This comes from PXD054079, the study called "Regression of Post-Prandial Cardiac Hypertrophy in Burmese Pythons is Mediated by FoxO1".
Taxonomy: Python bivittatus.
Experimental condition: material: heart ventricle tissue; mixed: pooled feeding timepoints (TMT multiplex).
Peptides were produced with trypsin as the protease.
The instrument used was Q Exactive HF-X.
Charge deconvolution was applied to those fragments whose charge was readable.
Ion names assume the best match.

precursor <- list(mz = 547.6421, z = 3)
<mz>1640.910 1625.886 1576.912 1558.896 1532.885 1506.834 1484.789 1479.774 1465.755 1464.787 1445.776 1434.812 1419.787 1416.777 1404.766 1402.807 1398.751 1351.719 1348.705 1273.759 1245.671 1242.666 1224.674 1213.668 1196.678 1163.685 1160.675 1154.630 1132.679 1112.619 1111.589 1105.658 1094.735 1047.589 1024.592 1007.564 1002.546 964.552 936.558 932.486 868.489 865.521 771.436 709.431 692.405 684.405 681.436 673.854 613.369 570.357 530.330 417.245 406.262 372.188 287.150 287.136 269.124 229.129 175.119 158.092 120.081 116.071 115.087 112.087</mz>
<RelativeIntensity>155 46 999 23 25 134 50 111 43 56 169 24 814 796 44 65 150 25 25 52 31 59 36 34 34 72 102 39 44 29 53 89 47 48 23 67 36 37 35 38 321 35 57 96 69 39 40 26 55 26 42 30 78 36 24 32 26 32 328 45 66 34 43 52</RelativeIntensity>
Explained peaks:
- y1 +R, 175.119
- y3 +IE, 417.245
- y4 +L, 530.330
- y8, 932.486
- b1 +[+304.2071]-T, 406.262
- b3 +FR, 709.431
- b6 +PSA, 964.552
- b7 +M[+15.9949], 1111.589
- b8 +L, 1224.674
- y1-NH3, 158.092
- y2-NH3, 287.136
- y5-CH4SO, 613.369
- y6-CH4SO, 684.405
- y7-CH4SO, 771.436
- y8-CH4SO, 868.489
- y9-CH4SO, 1024.592
- b3-NH3, 692.405
- b7-CH4SO, 1047.589
- b8-CH4SO, 1160.675
- b9-CH4SO, 1273.759
- b10-CH4SO, 1402.807
- a3, 681.436
- a6, 936.558
- a8, 1196.678
- precursor, 1640.910
- Imm-R-NH3, 112.087
- Imm-F, 120.081
Best hit: [+304.2071]-TFRPSAM[+15.9949]LIER
How sure: 0.99
Monoisotopic mass: 1639.9041 Da | Precursor mass error: +0.3 ppm | Cleavages seen: 6 of 10 | Protein's organism: Python bivittatus | Measured neutral mass: 1639.904 Da